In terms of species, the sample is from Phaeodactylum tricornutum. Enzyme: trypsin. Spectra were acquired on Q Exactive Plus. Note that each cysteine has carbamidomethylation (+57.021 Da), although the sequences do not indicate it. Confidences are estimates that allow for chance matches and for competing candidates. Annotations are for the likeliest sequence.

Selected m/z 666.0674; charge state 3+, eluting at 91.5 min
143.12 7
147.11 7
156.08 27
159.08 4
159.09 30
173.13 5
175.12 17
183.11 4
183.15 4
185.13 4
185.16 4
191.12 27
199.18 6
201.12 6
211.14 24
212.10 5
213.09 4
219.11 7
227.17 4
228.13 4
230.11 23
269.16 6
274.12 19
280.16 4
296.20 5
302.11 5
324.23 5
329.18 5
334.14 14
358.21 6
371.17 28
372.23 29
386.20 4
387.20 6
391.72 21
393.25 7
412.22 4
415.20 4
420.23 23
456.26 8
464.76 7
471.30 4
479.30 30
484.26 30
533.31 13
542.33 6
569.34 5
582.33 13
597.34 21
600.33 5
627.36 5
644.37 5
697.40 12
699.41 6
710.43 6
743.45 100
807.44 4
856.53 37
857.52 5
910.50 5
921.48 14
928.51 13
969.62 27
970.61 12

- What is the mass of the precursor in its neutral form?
  1995.180 Da, where the mass equals 3 times (m/z − 1.00728).

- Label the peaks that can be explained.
  y1 +K 147.11
y4 +CLL 533.31
y6 +PL 743.45
y6++ 372.23
y7 +L 856.53
y8 +L 969.62
b2 +TQ 230.11
b6 600.33
b7 +V 699.41
b10 +TGA 928.51
b2-H2O 212.10
b2-NH3 213.09
b4-H2O 412.22
b6-H2O 582.33
b10-H2O 910.50
int GAV 228.13
int LLP 324.23
int QSL 329.18
int PLC 371.17
int LCL 387.20
int LPLC 484.26
int PLCLL 597.34

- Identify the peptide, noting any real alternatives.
  TQSLLGVTGAVLLPLCLLK (confident)

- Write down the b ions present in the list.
  b2, b6, b7 and b10.

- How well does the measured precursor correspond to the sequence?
  The mass error is +0.1 ppm, as the calculated m/z is 666.0673.

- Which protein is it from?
  Amino acid transporter transmembrane domain-containing protein (PTTT1_LOCUS35249, A0A8J9X5P1), residues 223 to 241.

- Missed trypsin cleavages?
  No missed sites.